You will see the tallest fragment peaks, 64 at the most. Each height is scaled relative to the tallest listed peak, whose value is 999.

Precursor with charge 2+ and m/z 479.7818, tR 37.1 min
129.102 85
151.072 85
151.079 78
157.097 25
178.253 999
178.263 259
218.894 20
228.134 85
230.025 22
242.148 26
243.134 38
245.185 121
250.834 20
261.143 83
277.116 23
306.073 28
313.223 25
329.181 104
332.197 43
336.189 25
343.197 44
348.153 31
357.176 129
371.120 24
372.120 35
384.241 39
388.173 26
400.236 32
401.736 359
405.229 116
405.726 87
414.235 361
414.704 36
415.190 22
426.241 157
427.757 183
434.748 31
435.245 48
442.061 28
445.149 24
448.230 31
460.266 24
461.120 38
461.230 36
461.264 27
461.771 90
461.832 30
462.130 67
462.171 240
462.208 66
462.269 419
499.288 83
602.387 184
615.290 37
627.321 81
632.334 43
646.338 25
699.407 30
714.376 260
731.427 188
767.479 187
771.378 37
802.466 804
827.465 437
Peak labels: 245.185: y2+, 602.387: y5+, 731.427: y6+, 802.466: y7+, 401.736: y7++, 157.097: b2+, 228.134: b3+, 357.176: b4+, 714.376: b7+, 827.465: b8+, 414.235: b8++, 405.229: b8-H2O++, 129.102: a2+, 329.181: a4+, 242.148: int. QL, 343.197: int. TQL
Matches:
  GVAEKTQLL: almost certain
Mods: none
Elemental formula: C42H75N11O14
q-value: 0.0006
Measured neutral mass: 957.549 Da

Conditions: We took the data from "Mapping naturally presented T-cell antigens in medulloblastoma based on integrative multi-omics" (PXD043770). Origin (species): Homo sapiens. There was no protease digestion in this experiment. Instrument: Orbitrap Fusion Lumos, CID.